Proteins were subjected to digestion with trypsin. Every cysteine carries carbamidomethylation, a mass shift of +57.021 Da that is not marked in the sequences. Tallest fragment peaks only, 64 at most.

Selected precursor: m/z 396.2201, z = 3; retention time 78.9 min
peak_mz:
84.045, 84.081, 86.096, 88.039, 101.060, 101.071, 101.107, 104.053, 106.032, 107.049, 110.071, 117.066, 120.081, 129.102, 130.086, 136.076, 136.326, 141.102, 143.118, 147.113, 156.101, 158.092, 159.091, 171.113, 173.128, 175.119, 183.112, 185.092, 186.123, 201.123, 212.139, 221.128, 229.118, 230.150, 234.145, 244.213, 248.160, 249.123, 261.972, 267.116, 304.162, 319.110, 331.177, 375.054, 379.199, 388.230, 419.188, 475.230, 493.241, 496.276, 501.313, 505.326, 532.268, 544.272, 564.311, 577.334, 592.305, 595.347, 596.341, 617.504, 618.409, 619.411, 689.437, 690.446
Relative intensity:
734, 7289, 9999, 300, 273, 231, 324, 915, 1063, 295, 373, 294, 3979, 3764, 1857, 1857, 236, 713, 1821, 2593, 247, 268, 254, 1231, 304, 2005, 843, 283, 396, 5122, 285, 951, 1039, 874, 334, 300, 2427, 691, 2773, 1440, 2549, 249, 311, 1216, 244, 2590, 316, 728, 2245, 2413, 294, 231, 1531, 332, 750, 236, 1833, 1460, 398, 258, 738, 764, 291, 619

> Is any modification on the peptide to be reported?
No, none.

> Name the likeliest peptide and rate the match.
KGYSGVVTFTK
Confidence in the match: very high, 99%

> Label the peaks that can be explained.
84.081 is immonium K-NH3; 101.107 is a(1)+; 120.081 is immonium F; 129.102 is y(1)-H2O+; 130.086 is y(1)-NH3+; 136.076 is immonium Y; 147.113 is y(1)+; 186.123 is b(2)+; 230.150 is y(2)-H2O+; 248.160 is y(2)+; 331.177 is b(3)-H2O+; 419.188 is b(4)-NH3+; 475.230 is b(5)-H2O+; 493.241 is b(5)+; 496.276 is y(4)+; 564.311 is a(6)+; 577.334 is y(5)-H2O+; 592.305 is b(6)+; 595.347 is y(5)+

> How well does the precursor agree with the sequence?
The calculated value is m/z 396.2204, and the resulting error is -0.8 ppm.